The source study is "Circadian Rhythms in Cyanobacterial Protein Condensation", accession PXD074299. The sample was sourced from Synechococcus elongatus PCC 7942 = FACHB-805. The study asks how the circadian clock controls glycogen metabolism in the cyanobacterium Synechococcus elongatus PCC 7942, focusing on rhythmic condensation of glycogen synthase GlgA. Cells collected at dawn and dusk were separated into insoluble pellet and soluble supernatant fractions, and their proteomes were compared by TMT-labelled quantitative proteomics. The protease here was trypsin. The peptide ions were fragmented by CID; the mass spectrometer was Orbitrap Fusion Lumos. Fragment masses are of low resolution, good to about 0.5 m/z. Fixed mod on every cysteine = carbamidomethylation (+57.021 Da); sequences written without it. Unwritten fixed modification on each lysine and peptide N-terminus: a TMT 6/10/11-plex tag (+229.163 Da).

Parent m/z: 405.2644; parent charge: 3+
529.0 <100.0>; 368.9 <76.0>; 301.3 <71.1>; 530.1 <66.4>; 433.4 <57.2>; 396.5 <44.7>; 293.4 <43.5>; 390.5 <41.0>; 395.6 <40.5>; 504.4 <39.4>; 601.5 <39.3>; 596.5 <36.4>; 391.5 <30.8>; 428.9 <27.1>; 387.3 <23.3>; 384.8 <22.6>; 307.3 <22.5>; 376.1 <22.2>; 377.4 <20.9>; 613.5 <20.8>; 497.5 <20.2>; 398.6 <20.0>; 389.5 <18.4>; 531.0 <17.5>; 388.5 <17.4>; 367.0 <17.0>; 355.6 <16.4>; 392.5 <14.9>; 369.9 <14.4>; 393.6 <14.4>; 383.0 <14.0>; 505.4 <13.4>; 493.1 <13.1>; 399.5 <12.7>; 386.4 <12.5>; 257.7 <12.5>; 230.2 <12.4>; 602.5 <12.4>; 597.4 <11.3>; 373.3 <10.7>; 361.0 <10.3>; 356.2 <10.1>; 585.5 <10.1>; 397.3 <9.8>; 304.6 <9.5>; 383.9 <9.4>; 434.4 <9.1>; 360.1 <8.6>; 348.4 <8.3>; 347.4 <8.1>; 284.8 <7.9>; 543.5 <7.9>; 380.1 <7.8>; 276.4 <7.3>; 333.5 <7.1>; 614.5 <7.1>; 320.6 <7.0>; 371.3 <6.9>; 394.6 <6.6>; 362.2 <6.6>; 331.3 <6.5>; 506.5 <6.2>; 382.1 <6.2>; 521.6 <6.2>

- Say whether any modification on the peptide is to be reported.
  No reportable modification.

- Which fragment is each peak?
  {"y2": 433.4, "y3": 504.4, "y4": 601.5, "y4^2": 301.3, "b1": 386.4, "b3^2": 257.7, "b4": 613.5, "b4^2": 307.3, "y2 iso1": 434.4, "y3 iso1": 505.4, "y4 iso1": 602.5, "b4 iso1": 614.5}

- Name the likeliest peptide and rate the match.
  RAGVPAGK
How sure: confident

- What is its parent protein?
  D-fructose 1,6-bisphosphatase class 2/sedoheptulose 1,7-bisphosphatase (Synpcc7942_0505, Q31QY2), residues 81 to 88.